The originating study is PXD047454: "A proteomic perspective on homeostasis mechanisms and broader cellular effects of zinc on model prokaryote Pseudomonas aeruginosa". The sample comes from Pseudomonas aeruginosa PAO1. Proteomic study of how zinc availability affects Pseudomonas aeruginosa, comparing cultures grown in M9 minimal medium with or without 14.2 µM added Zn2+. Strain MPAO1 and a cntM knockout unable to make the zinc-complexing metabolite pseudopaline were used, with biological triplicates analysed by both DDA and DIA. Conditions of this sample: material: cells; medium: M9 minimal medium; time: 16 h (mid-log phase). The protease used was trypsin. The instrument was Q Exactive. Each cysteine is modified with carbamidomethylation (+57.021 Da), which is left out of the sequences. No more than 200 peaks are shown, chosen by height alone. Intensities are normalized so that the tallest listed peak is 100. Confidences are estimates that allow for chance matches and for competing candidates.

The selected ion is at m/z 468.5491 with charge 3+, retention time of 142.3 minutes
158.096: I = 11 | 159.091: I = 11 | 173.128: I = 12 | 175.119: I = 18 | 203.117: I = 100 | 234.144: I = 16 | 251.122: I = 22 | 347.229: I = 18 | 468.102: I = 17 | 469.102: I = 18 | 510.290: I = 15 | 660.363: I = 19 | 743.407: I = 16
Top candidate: FMDDFTHYLSK
How sure: 90%
Calculated monoisotopic mass: 1402.6227 Da | Precursor error: +1.9 ppm | Share of listed intensity explained: 24% | Cleavages seen: 3 of 10 | From protein: Catabolite repression control protein (crc, G3XDB0) | Location: 125-135 | Organism: Pseudomonas aeruginosa | Measured neutral mass: 1402.625 Da
Peak identities: 234.144 is y2, 251.122 is a2, 347.229 is y3, 510.290 is y4